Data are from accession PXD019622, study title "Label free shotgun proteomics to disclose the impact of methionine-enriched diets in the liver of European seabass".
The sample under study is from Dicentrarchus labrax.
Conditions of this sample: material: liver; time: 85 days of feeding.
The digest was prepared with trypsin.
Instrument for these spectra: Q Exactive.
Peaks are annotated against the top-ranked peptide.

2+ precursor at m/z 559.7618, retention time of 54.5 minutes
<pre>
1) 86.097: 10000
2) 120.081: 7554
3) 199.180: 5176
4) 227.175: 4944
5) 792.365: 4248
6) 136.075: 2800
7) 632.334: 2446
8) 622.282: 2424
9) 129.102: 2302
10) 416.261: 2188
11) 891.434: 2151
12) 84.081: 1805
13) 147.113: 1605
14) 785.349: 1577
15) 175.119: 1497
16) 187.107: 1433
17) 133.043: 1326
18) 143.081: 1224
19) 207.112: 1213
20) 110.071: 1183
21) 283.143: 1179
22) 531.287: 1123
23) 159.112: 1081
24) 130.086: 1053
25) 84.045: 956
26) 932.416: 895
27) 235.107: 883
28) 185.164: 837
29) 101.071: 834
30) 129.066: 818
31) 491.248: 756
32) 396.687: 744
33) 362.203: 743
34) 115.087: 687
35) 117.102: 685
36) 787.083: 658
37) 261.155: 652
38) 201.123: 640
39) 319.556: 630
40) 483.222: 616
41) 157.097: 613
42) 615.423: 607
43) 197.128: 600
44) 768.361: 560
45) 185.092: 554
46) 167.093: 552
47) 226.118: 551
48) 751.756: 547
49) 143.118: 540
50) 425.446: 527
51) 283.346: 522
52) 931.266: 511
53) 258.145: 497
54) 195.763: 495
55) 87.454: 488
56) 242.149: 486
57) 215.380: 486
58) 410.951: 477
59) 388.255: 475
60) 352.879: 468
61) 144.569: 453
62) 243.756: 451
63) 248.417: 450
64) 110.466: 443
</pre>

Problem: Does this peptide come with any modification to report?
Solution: None to report.

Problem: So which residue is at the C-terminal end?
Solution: Lysine [K].

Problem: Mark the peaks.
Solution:
84.045,Imm-E-H2O
84.081,Imm-K-NH3
120.081,Imm-F
129.102,y1-H2O
130.086,y1-NH3
136.075,Imm-Y
147.113,y1
159.112,a2
187.107,b2
261.155,y2
362.203,y3
491.248,y4
622.282,y5
785.349,y6
932.416,y7

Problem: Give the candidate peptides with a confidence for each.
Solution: VSFYMETNK
Conf.: near certain, 99%
Likely also present: LLVC(cam)TDVAAR/2 at m/z 559.31, with y1 175.119, b2 227.175, y4 416.261, y5 531.287, y6 632.334, y7 792.365, y8 891.434